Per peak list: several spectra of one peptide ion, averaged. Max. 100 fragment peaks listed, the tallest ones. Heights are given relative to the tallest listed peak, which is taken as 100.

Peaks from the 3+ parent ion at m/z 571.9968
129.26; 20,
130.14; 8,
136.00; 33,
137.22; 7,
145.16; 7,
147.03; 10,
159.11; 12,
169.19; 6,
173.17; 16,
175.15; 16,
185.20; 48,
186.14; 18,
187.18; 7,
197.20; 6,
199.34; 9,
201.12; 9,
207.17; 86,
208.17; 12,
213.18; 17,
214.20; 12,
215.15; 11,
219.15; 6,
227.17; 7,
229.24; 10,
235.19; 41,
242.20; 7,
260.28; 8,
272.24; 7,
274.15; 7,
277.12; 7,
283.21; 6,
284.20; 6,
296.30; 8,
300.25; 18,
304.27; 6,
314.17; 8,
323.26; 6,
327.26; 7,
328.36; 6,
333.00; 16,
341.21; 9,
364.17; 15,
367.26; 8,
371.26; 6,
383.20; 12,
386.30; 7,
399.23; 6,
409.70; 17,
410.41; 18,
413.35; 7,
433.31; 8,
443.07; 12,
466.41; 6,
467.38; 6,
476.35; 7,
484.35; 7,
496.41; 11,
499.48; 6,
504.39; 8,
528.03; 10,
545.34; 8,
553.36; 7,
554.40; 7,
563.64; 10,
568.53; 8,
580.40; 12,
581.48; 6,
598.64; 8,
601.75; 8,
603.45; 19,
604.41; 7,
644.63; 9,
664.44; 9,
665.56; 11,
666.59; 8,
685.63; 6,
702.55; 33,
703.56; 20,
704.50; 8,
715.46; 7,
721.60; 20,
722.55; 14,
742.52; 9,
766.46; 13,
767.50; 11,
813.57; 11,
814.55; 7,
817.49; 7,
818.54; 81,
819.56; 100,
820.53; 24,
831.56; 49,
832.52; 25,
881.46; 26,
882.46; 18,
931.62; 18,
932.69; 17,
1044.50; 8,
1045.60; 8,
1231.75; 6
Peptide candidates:
#1 VITAVNGQLPGPAIHAR (confidence 99%)
PTMs: none | Molecular formula: C76H128N24O21 | Matched intensity: 22% | Bonds covered: 11 of 16 | Residues the ladder does not order: V1-I2, N6-Q8, P12-A13, H15-A16
Explained peaks: y1 = 175.15, a2 = 185.20, b2 = 213.18, b3-H2O = 296.30, b3 = 314.17, y6(2+) = 333.00, b4-H2O = 367.26, y3 = 383.20, y8(2+) = 409.70, b5 = 484.35, y4 = 496.41, b6-H2O = 580.40, y6 = 664.44, y13(2+) = 665.56, y7 = 721.60, y8 = 818.54, y9 = 931.62

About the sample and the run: Sample: Zea mays. Peptide fragmentation: HCD. MS2 resolution: low (0.5 m/z tolerance).